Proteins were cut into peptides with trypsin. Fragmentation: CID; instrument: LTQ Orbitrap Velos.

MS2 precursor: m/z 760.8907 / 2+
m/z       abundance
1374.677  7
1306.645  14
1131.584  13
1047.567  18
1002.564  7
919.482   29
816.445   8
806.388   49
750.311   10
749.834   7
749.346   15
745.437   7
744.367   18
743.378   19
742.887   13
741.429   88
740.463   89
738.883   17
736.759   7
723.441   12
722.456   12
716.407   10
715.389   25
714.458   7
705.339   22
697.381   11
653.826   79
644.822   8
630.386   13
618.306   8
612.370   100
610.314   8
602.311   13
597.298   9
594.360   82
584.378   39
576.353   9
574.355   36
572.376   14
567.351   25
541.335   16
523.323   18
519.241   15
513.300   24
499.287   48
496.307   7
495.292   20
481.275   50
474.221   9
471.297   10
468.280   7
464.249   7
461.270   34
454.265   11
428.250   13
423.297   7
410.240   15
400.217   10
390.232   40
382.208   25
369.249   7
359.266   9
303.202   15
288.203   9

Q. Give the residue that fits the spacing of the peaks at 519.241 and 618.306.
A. The difference is 99.065, which corresponds to valine (V), residue mass 99.068.

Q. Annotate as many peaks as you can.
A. 653.826: y12^2; 806.388: y7; 919.482: y8; 715.389: b7; 705.339: y6; 1047.567: y9; 519.241: y4; 1306.645: y12; 602.311: b6; 1131.584: b11; 697.381: b7-18; 400.217: b8-17^2; 474.221: b5; 610.314: y11^2; 618.306: y5; 816.445: b8; 644.822: y12-18^2; 1002.564: b10; 1374.677: b13

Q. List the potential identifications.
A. TLSGDKITSVENEK (0.99)